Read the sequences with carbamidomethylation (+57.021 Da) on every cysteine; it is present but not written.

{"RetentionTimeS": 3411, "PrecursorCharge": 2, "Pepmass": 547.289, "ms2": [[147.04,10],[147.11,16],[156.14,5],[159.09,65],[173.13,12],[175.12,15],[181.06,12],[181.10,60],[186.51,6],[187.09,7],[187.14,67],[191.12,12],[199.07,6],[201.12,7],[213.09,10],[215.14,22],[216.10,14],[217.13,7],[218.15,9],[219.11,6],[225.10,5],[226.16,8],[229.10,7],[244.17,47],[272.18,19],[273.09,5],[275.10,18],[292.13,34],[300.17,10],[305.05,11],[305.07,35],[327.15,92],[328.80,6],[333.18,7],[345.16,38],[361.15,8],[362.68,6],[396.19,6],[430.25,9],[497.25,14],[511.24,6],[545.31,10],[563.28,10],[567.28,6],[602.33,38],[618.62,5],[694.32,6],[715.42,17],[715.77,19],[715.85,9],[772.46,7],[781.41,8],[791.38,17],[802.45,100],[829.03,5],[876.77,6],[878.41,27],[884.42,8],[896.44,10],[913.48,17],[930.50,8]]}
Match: YQSLGGPFPK
Chance of being right: 0.99
Calculated mass: 1092.5604 Da | Bonds covered: 7 of 9 | Measured neutral mass: 1092.563 Da | Order not shown by the fragments: G6-F8
Fragment matches: y1 (147.11), y2-H2O (226.16), y2 (244.17), b2-NH3 (275.10), b2 (292.13), b3-H2O (361.15), y5 (545.31), y6 (602.33), y7 (715.42), y8 (802.45), y9-NH3 (913.48), y9 (930.50)

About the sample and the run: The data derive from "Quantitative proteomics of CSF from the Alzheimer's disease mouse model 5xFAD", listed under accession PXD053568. Biological source: Mus musculus. Recorded for this sample: material: cerebrospinal fluid. Digestion enzyme: trypsin. Precursors were fragmented using HCD; instrument: Q Exactive HF.